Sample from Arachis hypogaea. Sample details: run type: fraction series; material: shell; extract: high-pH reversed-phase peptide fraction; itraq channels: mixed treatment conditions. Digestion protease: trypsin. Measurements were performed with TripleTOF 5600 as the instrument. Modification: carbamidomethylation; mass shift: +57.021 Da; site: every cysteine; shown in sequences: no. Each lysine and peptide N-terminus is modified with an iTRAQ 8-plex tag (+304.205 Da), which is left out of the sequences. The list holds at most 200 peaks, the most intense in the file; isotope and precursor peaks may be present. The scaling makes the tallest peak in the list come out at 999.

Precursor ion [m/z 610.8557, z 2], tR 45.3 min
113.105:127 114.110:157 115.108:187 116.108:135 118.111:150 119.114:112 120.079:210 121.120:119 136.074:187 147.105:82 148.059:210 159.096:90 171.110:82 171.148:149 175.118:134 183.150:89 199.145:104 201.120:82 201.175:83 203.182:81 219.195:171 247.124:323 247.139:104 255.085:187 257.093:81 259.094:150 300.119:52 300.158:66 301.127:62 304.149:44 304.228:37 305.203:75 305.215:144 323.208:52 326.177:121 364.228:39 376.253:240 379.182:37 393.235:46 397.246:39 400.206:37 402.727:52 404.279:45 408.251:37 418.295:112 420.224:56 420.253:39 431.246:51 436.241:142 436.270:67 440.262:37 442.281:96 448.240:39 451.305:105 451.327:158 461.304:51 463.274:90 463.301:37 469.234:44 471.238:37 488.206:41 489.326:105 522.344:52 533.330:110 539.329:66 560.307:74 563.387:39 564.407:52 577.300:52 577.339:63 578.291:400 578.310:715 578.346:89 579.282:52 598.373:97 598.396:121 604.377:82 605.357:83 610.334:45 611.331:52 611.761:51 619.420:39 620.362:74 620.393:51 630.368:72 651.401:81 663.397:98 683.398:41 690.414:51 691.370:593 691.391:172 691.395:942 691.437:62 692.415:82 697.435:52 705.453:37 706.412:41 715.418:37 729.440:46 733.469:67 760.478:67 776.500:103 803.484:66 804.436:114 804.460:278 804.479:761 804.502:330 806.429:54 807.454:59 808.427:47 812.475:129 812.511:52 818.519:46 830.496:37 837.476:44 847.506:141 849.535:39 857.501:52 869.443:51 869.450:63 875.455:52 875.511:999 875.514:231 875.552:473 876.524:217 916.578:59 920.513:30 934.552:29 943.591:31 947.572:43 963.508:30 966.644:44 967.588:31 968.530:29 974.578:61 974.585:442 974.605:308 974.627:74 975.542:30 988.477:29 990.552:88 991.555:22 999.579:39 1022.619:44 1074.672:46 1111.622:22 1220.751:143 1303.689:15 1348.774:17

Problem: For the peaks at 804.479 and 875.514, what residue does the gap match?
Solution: Difference 71.035, in line with alanine (A) (residue mass 71.037).

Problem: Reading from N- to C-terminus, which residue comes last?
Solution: E (glutamate).

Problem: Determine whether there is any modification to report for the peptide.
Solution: No, none.

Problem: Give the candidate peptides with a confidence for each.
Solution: ASDLLAVVE
Est. probability: 99%

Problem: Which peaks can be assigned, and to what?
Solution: reporter ion = 113.105; reporter ion = 114.110; reporter ion = 115.108; reporter ion = 116.108; reporter ion = 118.111; reporter ion = 119.114; reporter ion = 121.120; y1 = 148.059; cleaved tag = 305.215; b1 = 376.253; b3 = 578.310; a4 = 663.397; b4 = 691.395; b5 = 804.479; b6-18 = 857.501; b6 = 875.514; b6 13C = 876.524; b7 = 974.585

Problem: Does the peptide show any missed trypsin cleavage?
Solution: No, none.

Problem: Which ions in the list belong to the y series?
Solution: y1.

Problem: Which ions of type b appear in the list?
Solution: b1, b3, b4, b5, b6 and b7.